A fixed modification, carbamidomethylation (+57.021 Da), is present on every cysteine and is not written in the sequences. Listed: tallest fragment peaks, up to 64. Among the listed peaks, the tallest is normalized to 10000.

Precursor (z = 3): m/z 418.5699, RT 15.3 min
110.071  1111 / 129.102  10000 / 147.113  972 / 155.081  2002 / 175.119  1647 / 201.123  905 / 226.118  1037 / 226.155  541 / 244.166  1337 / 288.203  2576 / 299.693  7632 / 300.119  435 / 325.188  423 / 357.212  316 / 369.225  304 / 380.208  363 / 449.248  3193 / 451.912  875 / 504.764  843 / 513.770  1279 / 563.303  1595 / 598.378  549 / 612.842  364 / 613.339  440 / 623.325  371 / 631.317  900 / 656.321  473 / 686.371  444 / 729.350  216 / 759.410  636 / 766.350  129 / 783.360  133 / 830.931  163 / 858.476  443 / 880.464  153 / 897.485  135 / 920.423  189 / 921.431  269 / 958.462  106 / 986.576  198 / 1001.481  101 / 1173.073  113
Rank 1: KVEPSDPVARR, probability 0.99
Modifications: none; Chemical formula: C53H92N18O17; From protein: Transcription termination factor 2 (TTF2, Q9UNY4); Protein positions: 404-414; Neutral mass: 1252.688 Da; Residues the ladder does not order: P4-D6, P7-R10
Annotated peaks: 175.12 y1+, 299.69 y5++, 300.12 internal-PSD, 357.21 b3+, 449.25 y8++, 504.76 y9-H2O++, 513.77 y9++, 563.30 y10++, 598.38 y5+, 656.32 b6+, 880.46 y8-NH3+, 897.49 y8+

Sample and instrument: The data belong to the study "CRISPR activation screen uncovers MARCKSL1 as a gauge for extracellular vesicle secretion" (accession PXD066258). This sample is of Homo sapiens origin. Digest: trypsin. These are HCD spectra.